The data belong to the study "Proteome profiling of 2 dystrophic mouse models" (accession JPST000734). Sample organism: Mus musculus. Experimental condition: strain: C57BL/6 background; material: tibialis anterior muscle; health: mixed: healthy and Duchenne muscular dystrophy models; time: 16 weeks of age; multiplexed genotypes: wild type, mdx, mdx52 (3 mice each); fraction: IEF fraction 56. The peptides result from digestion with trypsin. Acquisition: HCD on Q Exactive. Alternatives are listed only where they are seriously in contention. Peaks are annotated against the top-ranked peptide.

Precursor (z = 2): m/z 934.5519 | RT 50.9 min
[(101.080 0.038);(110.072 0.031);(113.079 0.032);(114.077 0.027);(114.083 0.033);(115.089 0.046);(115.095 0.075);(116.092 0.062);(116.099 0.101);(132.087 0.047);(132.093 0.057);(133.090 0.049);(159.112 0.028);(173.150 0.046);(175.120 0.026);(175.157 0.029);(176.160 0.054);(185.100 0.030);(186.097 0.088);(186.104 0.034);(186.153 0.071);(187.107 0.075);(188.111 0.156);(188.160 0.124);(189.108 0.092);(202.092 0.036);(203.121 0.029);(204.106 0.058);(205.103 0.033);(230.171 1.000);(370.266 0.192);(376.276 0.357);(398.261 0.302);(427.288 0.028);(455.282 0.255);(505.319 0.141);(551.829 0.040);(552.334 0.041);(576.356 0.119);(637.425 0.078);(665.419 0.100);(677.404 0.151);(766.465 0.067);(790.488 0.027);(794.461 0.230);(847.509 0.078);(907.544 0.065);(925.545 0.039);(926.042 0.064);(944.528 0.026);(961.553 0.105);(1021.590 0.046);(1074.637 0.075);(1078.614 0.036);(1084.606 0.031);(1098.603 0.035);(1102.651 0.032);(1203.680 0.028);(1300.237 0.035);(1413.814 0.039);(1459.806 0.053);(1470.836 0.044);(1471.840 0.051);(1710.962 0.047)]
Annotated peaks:
ion	m/z
y1 +K[+229.1629]	376.276
y2 +E	505.319
y3 +A	576.356
y4 +T	677.404
y5 +L	790.488
y6 +G	847.509
y7 +N	961.553
y8 +I	1074.637
y9 +E	1203.680
y11 +PL	1413.814
y12 +G	1470.836
b2 +[+229.1629]-PA	398.261
b3 +G	455.282
b4 +P	552.334
b5 +L	665.419
b6 +E	794.461
b7 +I	907.544
b8 +N	1021.590
b9 +G	1078.614
y7-NH3	944.528
a2	370.266
a3	427.288
a5	637.425
a6	766.465
prec-H2O++	925.545
prec-NH3++	926.042
tag ion	230.171
y12 13C	1471.840
Proposed peptides:
#1 [+229.1629]-PAGPLEINGLTAEK[+229.1629] (confidence 0.99)
Modified residues: a TMT 6/10/11-plex tag on the N-terminus and a TMT 6/10/11-plex tag on K14 | Formula: C78[13C]8H144N18[15N]2O25 | Monoisotopic mass: 1867.0821 Da | Precursor error: +3.8 ppm | Explained intensity: 67% | Protein: Titin (Ttn, A2ASS6) | Protein positions: 27675-27688 | Neutral mass: 1867.089 Da | Cleavage: one end was not made by the enzyme